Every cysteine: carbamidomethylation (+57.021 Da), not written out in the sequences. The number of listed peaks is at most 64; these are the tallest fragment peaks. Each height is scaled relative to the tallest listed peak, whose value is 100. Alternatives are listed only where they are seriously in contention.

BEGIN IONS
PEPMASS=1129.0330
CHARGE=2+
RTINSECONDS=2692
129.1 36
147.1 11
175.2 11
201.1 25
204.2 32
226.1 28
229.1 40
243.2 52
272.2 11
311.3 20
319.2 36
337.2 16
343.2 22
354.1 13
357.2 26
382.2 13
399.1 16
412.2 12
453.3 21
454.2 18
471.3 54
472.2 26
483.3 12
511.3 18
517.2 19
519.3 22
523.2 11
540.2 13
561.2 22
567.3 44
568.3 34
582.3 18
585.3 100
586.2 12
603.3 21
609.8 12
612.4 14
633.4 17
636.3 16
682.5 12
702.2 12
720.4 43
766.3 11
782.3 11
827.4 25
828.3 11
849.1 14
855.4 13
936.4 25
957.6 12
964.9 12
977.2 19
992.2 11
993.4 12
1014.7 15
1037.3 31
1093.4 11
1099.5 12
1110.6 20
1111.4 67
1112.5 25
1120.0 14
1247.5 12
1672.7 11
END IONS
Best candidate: VENKNPGN(-17.03)SSPITSESNSIDGK (0.70) or another sequence or form (0.30)
Ion assignments: 147.1 y1, 204.2 y2, 319.2 y3, 519.3 y5, 633.4 y6, 720.4 y7, 936.4 y9, 1037.3 y10, 1672.7 y17, 229.1 b2, 343.2 b3, 471.3 b4, 585.3 b5, 682.5 b6, 129.1 y1-H2O, 453.3 b4-H2O, 567.3 b5-H2O, 993.4 b10-NH3, 201.1 a2, 1120.0 precursor-H2O 2+, 586.2 b5 isotope

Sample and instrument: The sample under study is from Salmonella phage SPN3US. Sample details: material: cells; medium: M9CA medium with glucose. The proteins underwent trypsin digestion. The instrument in this experiment was Orbitrap Fusion Lumos. Low-resolution MS/MS; allow 0.5 m/z on fragment masses.